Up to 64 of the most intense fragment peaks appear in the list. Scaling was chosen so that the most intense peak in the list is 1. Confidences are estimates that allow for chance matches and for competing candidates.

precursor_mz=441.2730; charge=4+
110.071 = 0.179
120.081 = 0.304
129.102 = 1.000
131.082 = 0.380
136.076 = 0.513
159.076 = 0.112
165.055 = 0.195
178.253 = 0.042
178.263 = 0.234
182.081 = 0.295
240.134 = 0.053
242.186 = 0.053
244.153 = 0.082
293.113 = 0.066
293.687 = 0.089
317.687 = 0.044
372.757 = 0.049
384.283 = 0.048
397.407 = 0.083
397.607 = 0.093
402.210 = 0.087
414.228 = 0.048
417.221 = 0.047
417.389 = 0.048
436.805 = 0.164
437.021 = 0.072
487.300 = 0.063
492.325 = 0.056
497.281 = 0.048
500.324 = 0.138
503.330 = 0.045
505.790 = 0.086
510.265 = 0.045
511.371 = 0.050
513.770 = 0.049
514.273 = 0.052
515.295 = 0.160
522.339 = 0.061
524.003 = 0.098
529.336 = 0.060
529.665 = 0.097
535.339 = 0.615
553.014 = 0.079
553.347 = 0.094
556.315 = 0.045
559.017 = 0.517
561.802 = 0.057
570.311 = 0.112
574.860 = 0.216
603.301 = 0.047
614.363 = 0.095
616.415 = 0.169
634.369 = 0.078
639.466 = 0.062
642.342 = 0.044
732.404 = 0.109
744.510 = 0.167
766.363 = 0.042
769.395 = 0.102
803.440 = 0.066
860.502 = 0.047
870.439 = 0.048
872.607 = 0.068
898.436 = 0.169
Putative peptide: SASRIVFEKKLRIKS, probability 99%
Mods: none | Formula: C79H140N24O21 | Calculated monoisotopic mass: 1761.0625 Da | Precursor mass error: +0.2 ppm | Explained intensity: 42% | Bond coverage: 10 of 14 | From protein: Pigment epithelium-derived factor (SERPINF1, P36955) | Protein positions: 138-152 | Neutral mass: 1761.063 Da
Annotation:
535.339,y13 3+
559.017,y14 3+
131.082,a2
120.081,imm. F
574.860,y9 2+
616.415,y5
744.510,y6
436.805,y7 2+
515.295,b5
159.076,b2
614.363,b6
553.347,b14 3+ iso1
402.210,b4
553.014,b14 3+
437.021,precursor-NH3 4+
872.607,y7
487.300,a5
492.325,y8-H2O 2+
511.371,KLRI internal
372.757,y6 2+
497.281,b5-H2O
503.330,y4

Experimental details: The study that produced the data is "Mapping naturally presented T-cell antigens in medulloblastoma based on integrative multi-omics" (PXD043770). The sample is from Homo sapiens. Experimental condition: material: brain tumor tissue; clinical group: medulloblastoma; extract: HLA class II immunoprecipitation (Tü39 and L243). Digestion enzyme: none used. Instrument: Orbitrap Fusion Lumos (fragmentation by HCD).